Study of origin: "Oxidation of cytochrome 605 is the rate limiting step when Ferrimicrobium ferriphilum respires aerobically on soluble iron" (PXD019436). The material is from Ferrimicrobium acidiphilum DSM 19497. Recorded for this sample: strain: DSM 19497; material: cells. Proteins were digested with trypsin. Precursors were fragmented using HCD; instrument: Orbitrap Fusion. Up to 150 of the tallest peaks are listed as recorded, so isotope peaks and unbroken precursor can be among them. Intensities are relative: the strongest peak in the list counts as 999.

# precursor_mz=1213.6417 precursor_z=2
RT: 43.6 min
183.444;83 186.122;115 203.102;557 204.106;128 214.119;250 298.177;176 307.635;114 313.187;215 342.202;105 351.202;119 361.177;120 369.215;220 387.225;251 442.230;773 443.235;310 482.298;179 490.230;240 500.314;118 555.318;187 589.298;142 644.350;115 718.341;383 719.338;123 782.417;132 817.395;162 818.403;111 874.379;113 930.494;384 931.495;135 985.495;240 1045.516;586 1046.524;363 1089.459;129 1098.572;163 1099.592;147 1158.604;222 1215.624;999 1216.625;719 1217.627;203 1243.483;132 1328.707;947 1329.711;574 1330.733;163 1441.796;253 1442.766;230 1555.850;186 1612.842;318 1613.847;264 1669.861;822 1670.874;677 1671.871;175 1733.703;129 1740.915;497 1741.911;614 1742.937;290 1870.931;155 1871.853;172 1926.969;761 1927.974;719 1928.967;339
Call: LTTAIGEAGGNILGIDLVEVEGER - confident
Monoisotopic mass: 2425.2700 Da
Error: -0.5 ppm
Bond coverage: 17 of 23
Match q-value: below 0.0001
Taxon: Ferrimicrobium acidiphilum
Residues whose order the peaks leave open: L1-A4, G6-E7, G22-R24
Peaks accounted for: 203.102 internal TT, 204.106 internal TT isotope, 298.177 b3-18, 342.202 internal IDL, 361.177 y3, 369.215 b4-18, 387.225 b4, 482.298 b5-18, 490.230 y4, 500.314 b5, 589.298 y5, 718.341 y6, 817.395 y7, 818.403 y7 isotope, 930.494 y8, 931.495 y8 isotope, 985.495 b11, 1045.516 y9, 1046.524 y9 isotope, 1098.572 b12, 1158.604 y10, 1215.624 y11, 1216.625 y11 isotope, 1217.627 y11 2nd isotope, 1328.707 y12, 1329.711 y12 isotope, 1441.796 y13, 1555.850 y14, 1612.842 y15, 1613.847 y15 isotope, 1669.861 y16, 1670.874 y16 isotope, 1671.871 y16 2nd isotope, 1740.915 y17, 1741.911 y17 isotope, 1926.969 y19, 1927.974 y19 isotope, 1928.967 y19 2nd isotope